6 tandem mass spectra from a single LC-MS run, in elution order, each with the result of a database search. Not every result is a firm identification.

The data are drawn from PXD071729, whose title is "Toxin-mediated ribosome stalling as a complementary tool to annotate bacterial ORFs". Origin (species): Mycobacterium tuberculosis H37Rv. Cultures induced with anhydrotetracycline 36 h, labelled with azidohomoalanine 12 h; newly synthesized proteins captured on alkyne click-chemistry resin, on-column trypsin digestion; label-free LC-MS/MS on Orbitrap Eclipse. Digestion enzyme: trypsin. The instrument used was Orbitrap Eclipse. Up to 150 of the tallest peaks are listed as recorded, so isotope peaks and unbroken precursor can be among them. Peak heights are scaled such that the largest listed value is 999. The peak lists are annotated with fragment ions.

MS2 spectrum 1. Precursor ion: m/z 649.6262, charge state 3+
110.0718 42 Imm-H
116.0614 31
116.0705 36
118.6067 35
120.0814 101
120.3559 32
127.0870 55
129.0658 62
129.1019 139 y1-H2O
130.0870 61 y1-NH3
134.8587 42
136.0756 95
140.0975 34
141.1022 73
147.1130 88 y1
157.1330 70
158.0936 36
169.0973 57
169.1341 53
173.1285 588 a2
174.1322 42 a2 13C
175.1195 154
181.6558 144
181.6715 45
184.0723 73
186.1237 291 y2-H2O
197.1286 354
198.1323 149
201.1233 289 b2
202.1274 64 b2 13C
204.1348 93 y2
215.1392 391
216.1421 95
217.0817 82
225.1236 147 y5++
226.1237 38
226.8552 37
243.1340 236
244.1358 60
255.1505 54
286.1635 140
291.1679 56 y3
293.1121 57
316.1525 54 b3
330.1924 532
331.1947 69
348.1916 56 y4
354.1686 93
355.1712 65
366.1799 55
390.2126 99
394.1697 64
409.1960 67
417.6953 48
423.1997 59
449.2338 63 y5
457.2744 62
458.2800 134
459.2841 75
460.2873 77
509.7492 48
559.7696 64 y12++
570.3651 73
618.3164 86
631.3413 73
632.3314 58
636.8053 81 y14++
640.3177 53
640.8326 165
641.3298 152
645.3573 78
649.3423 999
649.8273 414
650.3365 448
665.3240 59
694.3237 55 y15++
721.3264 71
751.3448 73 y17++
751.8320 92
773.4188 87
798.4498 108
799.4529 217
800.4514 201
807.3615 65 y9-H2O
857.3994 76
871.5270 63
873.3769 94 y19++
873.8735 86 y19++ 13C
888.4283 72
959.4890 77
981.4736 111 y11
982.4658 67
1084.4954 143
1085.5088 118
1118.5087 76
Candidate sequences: {"SLDEGGDGPHGVMSGTTGSGK picked at isotope +1": "99%"}
Neutral mass: 1945.857 Da (M+1 peak)

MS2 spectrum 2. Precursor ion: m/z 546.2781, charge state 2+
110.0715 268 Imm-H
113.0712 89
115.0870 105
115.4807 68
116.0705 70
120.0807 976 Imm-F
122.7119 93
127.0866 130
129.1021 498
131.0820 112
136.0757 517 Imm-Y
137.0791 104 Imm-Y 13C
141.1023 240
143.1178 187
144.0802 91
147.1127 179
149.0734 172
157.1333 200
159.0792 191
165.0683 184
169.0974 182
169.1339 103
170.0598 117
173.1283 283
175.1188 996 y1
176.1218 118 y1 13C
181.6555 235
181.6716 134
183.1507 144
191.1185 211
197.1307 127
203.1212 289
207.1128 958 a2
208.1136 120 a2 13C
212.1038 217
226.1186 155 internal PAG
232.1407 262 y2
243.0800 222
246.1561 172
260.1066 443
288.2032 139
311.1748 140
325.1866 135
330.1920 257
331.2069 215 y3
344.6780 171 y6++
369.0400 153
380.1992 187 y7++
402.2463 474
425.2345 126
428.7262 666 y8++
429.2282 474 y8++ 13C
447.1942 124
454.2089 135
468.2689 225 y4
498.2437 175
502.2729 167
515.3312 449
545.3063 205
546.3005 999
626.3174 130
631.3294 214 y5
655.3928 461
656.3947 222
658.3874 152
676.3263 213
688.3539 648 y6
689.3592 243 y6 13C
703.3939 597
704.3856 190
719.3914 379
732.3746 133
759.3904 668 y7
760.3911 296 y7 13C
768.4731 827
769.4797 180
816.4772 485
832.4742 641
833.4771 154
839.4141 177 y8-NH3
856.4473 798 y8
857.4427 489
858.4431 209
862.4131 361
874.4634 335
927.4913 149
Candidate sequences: {"SFPAGYHVGR picked at isotope +1": "99%"}
Neutral mass: 1090.542 Da (M+1 peak)

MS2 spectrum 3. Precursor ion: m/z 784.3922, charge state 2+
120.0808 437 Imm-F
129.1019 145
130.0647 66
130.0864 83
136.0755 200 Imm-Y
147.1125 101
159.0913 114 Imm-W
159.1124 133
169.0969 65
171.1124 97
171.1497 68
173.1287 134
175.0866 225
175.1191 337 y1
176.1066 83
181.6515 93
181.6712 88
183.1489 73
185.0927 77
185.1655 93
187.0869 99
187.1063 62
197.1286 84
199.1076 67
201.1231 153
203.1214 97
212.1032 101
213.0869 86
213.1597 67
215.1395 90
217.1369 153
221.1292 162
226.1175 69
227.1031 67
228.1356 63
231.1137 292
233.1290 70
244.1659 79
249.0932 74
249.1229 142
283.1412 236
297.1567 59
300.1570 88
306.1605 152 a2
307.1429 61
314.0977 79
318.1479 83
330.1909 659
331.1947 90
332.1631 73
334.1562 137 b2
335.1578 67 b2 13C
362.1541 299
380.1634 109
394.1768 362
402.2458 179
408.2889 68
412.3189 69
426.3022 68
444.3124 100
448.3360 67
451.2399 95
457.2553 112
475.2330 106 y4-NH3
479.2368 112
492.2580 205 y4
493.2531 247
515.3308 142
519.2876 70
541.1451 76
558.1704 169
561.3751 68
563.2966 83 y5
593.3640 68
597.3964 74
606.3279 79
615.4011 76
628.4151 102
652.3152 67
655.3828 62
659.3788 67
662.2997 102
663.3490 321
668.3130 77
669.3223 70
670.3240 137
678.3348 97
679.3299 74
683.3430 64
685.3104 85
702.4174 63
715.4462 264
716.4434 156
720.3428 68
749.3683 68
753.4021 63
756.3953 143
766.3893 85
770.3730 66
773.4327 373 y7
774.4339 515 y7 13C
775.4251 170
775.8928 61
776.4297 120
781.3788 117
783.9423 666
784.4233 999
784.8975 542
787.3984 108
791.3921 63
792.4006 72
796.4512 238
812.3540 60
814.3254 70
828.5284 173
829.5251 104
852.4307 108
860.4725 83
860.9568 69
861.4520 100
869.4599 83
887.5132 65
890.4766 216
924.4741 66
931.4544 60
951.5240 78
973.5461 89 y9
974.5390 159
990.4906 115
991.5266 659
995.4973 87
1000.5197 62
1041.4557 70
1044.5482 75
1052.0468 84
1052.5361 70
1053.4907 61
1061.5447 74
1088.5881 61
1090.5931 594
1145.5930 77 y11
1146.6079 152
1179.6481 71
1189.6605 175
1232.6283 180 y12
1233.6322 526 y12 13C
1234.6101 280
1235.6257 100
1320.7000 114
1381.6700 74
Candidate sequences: {"FWSGDSLPLAPGYR picked at isotope +2": "85%", "something unlisted": "15%"}
Neutral mass: 1566.770 Da (M+2 peak)

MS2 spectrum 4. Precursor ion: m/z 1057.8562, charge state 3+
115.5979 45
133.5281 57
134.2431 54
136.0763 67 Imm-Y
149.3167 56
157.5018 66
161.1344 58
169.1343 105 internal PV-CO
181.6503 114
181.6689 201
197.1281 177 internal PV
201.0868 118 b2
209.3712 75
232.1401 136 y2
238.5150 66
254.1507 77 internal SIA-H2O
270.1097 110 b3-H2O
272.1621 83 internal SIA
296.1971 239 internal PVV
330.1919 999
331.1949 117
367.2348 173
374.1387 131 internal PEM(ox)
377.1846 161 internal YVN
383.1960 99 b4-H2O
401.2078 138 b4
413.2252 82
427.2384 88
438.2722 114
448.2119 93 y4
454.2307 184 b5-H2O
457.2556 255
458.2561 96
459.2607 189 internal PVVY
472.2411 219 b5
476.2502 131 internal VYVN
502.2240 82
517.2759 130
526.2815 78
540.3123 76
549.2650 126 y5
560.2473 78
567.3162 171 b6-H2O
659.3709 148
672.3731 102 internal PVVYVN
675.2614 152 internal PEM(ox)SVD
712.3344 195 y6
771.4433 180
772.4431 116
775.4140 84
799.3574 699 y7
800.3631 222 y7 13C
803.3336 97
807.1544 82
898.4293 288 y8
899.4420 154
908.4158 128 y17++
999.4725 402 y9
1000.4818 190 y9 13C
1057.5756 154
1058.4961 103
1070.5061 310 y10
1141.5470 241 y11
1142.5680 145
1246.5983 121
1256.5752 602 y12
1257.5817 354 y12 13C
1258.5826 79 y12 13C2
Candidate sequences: {"AESIALPVVYVNVPEM(ox)SVDAATVSYTSEGR picked at isotope +1": "75%", "AESIALPVVYVN(deam)VPEM(ox)SVDAATVSYTSEGR": "15%"}
Neutral mass: 3170.547 Da (M+1 peak)

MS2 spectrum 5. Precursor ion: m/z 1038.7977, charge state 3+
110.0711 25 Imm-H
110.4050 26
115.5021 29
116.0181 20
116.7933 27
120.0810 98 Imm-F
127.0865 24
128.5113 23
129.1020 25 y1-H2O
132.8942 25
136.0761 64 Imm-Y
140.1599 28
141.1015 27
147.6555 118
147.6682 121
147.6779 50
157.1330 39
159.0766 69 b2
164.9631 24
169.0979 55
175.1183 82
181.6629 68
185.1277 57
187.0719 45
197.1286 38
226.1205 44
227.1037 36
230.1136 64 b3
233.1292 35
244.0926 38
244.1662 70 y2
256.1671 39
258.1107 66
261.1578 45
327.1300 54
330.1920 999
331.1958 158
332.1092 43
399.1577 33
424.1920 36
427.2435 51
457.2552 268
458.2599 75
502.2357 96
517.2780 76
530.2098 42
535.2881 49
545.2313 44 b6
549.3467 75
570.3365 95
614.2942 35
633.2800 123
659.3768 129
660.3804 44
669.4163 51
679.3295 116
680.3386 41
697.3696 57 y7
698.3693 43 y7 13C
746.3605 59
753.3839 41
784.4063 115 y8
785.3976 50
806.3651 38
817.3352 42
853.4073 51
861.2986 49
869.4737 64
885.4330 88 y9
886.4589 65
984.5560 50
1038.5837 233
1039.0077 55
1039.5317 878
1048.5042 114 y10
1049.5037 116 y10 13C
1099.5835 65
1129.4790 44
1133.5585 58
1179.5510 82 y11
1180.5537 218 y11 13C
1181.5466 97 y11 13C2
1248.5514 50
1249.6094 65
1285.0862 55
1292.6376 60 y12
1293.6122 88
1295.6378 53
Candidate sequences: {"SAAADEPAVEC(cam)GGDDNLFIMYTSGTTGHPK picked at isotope +3": "90%"}
Neutral mass: 3113.371 Da (M+3 peak)

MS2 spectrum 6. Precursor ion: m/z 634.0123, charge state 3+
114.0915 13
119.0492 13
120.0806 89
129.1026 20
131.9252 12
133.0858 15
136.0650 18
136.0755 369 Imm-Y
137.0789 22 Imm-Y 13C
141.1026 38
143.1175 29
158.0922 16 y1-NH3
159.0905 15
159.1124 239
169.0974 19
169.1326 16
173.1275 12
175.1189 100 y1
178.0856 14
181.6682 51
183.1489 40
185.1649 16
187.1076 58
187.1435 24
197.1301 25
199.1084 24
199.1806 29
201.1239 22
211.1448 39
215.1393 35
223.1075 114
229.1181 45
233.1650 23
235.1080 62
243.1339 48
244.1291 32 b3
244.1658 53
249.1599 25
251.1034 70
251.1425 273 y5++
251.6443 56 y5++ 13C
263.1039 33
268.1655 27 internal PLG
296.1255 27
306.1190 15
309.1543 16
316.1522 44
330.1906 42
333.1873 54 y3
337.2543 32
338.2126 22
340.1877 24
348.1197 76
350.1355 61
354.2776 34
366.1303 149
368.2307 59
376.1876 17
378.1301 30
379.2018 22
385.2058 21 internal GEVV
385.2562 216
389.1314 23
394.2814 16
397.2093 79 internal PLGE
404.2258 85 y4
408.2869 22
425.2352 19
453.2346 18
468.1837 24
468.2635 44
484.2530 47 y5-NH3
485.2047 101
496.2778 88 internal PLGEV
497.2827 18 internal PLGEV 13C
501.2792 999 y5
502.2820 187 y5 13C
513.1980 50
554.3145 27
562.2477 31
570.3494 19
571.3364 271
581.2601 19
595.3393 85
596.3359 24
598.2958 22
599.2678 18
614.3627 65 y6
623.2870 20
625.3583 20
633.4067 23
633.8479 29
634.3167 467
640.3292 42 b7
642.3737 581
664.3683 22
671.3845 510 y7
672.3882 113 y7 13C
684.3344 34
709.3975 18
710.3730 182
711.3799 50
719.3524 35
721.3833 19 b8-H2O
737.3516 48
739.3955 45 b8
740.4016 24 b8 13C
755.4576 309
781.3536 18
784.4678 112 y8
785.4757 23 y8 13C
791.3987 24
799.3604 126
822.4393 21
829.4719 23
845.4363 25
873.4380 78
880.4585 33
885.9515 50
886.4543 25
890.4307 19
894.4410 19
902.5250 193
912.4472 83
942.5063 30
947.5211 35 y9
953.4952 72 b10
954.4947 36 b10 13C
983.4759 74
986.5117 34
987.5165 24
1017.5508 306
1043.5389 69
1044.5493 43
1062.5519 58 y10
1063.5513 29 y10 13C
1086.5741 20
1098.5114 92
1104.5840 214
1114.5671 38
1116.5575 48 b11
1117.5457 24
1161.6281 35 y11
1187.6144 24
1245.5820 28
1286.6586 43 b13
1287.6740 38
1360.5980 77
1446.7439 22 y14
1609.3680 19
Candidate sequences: {"SGVPLGEVVDYLGIPASAR": "99%"}
Neutral mass: 1899.015 Da